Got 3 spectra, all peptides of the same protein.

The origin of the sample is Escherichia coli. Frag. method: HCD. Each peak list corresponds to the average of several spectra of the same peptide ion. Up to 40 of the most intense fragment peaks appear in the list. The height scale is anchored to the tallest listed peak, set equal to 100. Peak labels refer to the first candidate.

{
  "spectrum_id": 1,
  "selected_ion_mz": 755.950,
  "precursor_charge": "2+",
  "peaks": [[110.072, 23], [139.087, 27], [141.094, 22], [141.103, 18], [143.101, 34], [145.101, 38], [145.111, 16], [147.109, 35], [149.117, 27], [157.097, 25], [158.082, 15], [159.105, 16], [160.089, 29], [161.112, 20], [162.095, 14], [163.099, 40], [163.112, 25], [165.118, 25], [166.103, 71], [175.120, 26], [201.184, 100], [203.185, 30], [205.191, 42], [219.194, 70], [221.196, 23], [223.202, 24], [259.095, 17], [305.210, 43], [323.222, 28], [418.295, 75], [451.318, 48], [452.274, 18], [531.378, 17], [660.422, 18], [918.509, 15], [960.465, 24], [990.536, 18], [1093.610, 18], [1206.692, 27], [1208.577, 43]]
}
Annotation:
y1 451.318
y7 1093.610
b1 418.295
b2 531.378
b3 660.422
b5 918.509
whole tag 305.210
Leading candidate: [iTRAQ8plex]-LIEEEAAK[iTRAQ8plex]
Chance of being right: 0.99

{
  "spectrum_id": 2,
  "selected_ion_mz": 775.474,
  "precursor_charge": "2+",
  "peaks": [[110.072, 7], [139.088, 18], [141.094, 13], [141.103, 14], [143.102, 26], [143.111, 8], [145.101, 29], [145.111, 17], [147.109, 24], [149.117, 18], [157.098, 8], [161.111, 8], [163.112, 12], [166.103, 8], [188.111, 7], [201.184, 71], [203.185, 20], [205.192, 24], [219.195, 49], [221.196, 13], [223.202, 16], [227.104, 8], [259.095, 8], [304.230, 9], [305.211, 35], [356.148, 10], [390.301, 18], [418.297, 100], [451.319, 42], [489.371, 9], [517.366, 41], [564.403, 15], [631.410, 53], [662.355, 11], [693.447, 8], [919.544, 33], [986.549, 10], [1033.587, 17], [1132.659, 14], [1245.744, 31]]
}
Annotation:
y1 451.319
y2 564.403
y3 693.447
y5 919.544
y6 1033.587
y7 1132.659
b1 418.297
b2 517.366
b3 631.410
b6 986.549
a1 390.301
a2 489.371
internal PE 227.104
internal EE 259.095
internal PEE 356.148
whole tag 305.211
Leading candidate: [iTRAQ8plex]-LVNPEELK[iTRAQ8plex]
Chance of being right: 0.99

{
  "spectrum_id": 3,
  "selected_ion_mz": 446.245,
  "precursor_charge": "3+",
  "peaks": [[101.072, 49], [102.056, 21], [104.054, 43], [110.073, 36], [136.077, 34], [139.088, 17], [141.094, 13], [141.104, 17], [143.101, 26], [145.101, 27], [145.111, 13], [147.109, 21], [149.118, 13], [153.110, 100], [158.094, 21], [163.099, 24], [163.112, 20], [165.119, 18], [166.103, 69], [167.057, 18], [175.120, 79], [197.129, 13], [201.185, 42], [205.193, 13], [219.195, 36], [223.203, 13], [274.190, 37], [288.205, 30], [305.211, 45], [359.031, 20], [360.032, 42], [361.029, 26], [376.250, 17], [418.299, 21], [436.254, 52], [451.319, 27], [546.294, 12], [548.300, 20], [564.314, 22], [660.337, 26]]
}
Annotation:
y1 175.120
y2 288.205
y4 546.294
y5 660.337
b1 436.254
b2 564.314
y1-NH3 158.094
immonium Q 101.072
immonium E 102.056
immonium M 104.054
whole tag 305.211
Leading candidate: [iTRAQ8plex]-MQLNEELR
Chance of being right: 0.99

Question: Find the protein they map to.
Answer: ATP-dependent protease ATPase subunit HslU (hslU, P0A6H5).

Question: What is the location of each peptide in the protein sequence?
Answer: MQLNEELR (38-45), LIEEEAAK (225-232), LVNPEELK (233-240).

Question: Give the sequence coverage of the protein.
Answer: 24 of the 443 residues, or 5%.